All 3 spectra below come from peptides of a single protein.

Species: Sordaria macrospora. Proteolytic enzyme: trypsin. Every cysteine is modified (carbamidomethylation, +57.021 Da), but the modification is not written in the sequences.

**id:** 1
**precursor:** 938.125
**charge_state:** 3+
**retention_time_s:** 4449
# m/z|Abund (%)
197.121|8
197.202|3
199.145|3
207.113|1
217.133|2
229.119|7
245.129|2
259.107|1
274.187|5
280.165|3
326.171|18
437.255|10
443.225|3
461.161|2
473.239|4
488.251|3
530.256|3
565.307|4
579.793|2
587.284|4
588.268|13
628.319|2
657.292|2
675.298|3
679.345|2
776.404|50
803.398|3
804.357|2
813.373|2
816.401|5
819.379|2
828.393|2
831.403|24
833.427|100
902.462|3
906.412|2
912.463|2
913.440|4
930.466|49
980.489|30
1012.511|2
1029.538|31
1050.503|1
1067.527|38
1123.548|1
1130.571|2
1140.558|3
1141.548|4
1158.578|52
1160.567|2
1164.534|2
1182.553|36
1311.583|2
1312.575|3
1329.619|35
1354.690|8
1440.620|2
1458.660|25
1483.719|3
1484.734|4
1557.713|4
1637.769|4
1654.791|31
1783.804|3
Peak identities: 833.43 -> y7, 1158.58 -> b11, 776.40 -> y6, 930.47 -> b9, 1067.53 -> y9, 1182.55 -> y10, 1329.62 -> y11, 1654.79 -> y14, 1029.54 -> b10, 980.49 -> y8, 1458.66 -> y12, 831.40 -> b8, 326.17 -> VEP internal, 588.27 -> PVEFD internal, 437.26 -> y3, 1354.69 -> b13, 229.12 -> VE internal, 274.19 -> y2, 816.40 -> y7-NH3, 913.44 -> b9-NH3, 587.28 -> b6, 1141.55 -> b11-NH3, 1637.77 -> y14-NH3, 1557.71 -> y13, 565.31 -> y4, 473.24 -> PVEF internal, 1783.80 -> y15, 530.26 -> b5, 443.23 -> b4, 1140.56 -> b11-H2O, 199.15 -> VV internal, 675.30 -> PVEFDS internal, 912.46 -> b9-H2O, 819.38 -> y14-NH3²⁺, 1012.51 -> b10-NH3, 217.13 -> PF-CO internal, 1164.53 -> y10-H2O, 679.35 -> y5, 245.13 -> PF internal, 579.79 -> b11²⁺, 628.32 -> b12²⁺, 1050.50 -> y9-NH3
Proposed sequence: KNAESGPFVVEPVEFDSFGPNQYVR (99%)

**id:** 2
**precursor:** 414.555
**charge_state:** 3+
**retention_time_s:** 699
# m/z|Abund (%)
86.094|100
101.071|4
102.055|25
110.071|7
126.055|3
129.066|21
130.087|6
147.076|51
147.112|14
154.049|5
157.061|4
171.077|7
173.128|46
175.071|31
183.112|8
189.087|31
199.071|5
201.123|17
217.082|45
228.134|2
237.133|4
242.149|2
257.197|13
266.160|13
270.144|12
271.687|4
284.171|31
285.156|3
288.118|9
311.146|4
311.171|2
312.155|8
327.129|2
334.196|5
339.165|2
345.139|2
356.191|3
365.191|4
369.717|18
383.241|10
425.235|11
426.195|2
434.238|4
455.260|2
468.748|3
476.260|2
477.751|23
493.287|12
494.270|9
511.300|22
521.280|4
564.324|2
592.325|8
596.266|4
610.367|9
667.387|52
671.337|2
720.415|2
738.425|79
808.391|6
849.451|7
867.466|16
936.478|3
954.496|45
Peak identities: 86.09 -> imm. L/I, 738.43 -> y7, 667.39 -> y6, 147.08 -> a2, 173.13 -> SI-CO internal, 217.08 -> SE internal, 954.50 -> y9, 189.09 -> SE-CO internal, 175.07 -> b2, 284.17 -> y2, 102.06 -> imm. E, 477.75 -> y9²⁺, 511.30 -> y4, 129.07 -> AG internal, 369.72 -> y7²⁺, 201.12 -> SI internal, 867.47 -> y8, 147.11 -> y1, 266.16 -> y2-H2O, 493.29 -> y4-H2O, 270.14 -> b3-H2O, 425.24 -> y8-H2O²⁺, 383.24 -> y3, 494.27 -> y4-NH3, 610.37 -> y5, 288.12 -> SEA internal, 183.11 -> SI-H2O internal, 849.45 -> y8-H2O, 110.07 -> imm. H, 130.09 -> y1-NH3, 199.07 -> SE-H2O internal, 334.20 -> y6²⁺, 237.13 -> VH internal, 157.06 -> b2-H2O, 101.07 -> imm. Q, 434.24 -> y8²⁺, 365.19 -> QVH internal, 356.19 -> AGVQ internal, 468.75 -> y9-H2O²⁺, 936.48 -> y9-H2O, 285.16 -> GVQ internal, 345.14 -> SEAG internal, 228.13 -> VQ internal
Proposed sequence: SSISEAGVQVHK (99%)

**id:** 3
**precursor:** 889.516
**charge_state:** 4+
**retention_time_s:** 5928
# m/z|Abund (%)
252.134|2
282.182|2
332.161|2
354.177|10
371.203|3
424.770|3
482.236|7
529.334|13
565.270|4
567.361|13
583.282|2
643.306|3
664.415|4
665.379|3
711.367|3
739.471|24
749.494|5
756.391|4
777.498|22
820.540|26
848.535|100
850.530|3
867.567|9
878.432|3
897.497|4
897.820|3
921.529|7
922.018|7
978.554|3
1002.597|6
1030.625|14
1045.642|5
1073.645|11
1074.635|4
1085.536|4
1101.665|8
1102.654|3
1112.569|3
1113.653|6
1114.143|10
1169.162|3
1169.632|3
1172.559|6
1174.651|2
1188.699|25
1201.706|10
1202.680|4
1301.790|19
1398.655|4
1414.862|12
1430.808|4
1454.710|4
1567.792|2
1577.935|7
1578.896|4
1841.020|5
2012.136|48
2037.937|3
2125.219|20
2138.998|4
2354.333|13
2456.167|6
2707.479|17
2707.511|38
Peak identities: 848.54 -> b8, 2012.14 -> y18, 2707.51 -> y25, 820.54 -> a8, 1188.70 -> y11, 739.47 -> y7, 777.50 -> b7, 2125.22 -> y19, 1301.79 -> y12, 1030.63 -> y9, 567.36 -> b5, 2354.33 -> y21, 529.33 -> y5, 1414.86 -> y13, 1073.65 -> b11, 354.18 -> PGAQ internal, 1201.71 -> b12, 867.57 -> y8, 1101.67 -> y10, 1577.94 -> y14, 482.24 -> PGAQQ internal, 921.53 -> y16²⁺, 1113.65 -> y20²⁺, 1002.60 -> b10, 664.42 -> b6, 1430.81 -> b14, 665.38 -> b13²⁺, 1169.16 -> y21-NH3²⁺, 850.53 -> y8-NH3, 424.77 -> b8²⁺, 583.28 -> PGAQQT internal, 282.18 -> PLA internal
Proposed sequence: VRLPTPLAPGAQQTLGITYYLLSAYKPLPATIK (99%)

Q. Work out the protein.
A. Dolichyl-diphosphooligosaccharide--protein glycosyltransferase subunit 1 (SMACR_05819, A0A8S8ZKJ2).

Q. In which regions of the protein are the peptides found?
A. KNAESGPFVVEPVEFDSFGPNQYVR (108-132), VRLPTPLAPGAQQTLGITYYLLSAYKPLPATIK (133-165), SSISEAGVQVHK (421-432).

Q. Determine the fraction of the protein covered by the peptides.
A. The protein has 502 residues and they cover 70 of them (14%).